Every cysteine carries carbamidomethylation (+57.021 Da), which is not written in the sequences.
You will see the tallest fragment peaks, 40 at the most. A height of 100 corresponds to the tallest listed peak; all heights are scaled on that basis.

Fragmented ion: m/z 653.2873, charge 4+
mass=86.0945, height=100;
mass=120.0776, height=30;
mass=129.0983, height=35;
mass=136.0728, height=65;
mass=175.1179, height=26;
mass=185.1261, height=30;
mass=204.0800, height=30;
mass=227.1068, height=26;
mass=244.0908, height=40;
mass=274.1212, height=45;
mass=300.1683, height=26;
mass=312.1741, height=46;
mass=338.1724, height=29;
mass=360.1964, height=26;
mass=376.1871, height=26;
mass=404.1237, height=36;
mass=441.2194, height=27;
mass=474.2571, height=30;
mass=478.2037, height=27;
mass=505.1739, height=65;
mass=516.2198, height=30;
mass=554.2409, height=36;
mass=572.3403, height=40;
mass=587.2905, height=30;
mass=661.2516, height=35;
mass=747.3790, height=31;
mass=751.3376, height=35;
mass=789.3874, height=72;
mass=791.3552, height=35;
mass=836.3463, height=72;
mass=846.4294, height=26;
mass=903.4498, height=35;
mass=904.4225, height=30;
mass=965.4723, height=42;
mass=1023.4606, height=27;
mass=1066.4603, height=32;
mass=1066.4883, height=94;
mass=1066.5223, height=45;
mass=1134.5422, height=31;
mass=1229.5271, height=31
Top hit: TCENFLALCASNYYNGCIFHR - probable
Molecular formula: C113H164N32O34S3; Monoisotopic mass: 2609.1250 Da; Error: -1.9 ppm; Bond coverage: 8 of 20; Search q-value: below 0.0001; Protein: Peptidyl-prolyl cis-trans isomerase-like 3 (PPIL3, Q9H2H8); Neutral mass: 2609.120 Da; Order not fixed by the main ion series: T1-N4, F5-A7, L8-C9, A10-Y13, Y14-N15, G16-C17, I18-F19
Explained peaks: 175.1179 = y(1) | 312.1741 = y(2) | 572.3403 = y(4) | 789.3874 = y(6) | 1066.4883 = y(8) | 751.3376 = y(12)^2+ | 505.1739 = b(4) | 836.3463 = b(7) | 404.1237 = internal-CEN | 86.0945 = imm(L/I) | 136.0728 = imm(Y)

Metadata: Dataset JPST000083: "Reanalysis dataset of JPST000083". Sample origin: Homo sapiens. The sample: strain: 414C2 induced pluripotent stem cell line; material: cells. The digest was prepared with trypsin. Mass spectrometer: TripleTOF 5600.